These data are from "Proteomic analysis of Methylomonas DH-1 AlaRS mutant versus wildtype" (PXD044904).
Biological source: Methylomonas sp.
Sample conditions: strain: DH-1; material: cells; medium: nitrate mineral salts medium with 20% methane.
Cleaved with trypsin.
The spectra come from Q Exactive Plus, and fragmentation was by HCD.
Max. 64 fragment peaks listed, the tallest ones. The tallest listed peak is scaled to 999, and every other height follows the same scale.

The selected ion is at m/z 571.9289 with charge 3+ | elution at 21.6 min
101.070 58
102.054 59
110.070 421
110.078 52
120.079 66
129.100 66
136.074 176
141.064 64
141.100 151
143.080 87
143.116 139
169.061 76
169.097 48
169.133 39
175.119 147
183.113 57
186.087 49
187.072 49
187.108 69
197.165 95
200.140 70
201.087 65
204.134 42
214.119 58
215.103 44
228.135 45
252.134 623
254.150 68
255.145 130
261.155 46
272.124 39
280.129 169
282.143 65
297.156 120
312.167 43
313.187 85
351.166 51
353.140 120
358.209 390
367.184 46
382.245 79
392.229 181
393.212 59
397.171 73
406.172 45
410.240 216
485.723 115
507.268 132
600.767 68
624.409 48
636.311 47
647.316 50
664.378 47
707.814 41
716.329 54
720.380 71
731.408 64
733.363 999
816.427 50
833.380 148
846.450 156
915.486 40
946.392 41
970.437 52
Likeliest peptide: EGLDVTEHGETAYH[Carbamidomethyl]V (60%)
Precursor neutral mass: 1712.765 Da
Labelled peaks: [(102.054, "a1"), (110.070, "immonium H"), (136.074, "immonium Y"), (169.061, "b2-H2O"), (187.072, "b2"), (282.143, "b3-H2O"), (312.167, "y2"), (397.171, "b4-H2O"), (485.723, "y8²⁺"), (600.767, "y10²⁺"), (647.316, "y5"), (707.814, "y12²⁺"), (833.380, "y7"), (970.437, "y8")]